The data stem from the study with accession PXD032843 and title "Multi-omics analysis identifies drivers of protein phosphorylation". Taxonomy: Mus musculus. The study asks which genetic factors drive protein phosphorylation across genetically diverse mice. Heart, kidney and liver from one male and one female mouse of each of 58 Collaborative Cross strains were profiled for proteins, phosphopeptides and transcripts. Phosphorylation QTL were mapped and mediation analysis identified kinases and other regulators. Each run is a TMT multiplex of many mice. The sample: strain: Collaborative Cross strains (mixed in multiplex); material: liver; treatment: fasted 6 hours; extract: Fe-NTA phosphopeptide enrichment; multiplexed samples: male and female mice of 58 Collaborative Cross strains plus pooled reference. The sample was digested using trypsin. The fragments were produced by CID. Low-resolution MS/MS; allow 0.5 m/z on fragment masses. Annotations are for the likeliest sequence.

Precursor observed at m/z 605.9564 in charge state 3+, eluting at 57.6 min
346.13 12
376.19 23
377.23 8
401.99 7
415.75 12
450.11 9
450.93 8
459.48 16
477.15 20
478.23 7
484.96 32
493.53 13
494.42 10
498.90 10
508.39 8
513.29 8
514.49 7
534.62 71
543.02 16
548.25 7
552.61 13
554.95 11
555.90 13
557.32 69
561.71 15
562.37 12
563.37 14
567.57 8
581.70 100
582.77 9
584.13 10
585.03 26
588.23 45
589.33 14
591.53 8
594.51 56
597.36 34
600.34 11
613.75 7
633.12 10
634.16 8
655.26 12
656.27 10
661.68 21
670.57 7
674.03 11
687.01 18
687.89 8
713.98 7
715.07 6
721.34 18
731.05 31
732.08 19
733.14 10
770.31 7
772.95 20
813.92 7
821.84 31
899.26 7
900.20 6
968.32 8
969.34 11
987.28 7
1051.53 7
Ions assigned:
346.13  y3 +GNR
731.05  y6 +GT(ph)M(ox)
415.75  y7^2+ +V
459.48  y8^2+ +S
581.70  y10^2+ +DE
513.29  b3 +(tmt)-GIL
655.26  b5 +AA
770.31  b6 +D
821.84  b14^2+
484.96  b8-H2O^2+
534.62  b9-H2O^2+
687.01  b12-H3PO4^2+
450.11  b7^2+ or y8-H2O^2+
600.34  parent-H2O^3+
732.08  y6 iso1
Top candidate: (tmt)-GILAADESVGT(ph)M(ox)GNR (prob. 75%) / (tmt)-GILAADES(ph)VGTM(ox)GNR (prob. 25%)
The site of the modification is ambiguous.
From protein: Fructose-bisphosphate aldolase B (Aldob, Q91Y97) | Residues: 29-43 | Species: Mus musculus | Measured neutral mass: 1814.847 Da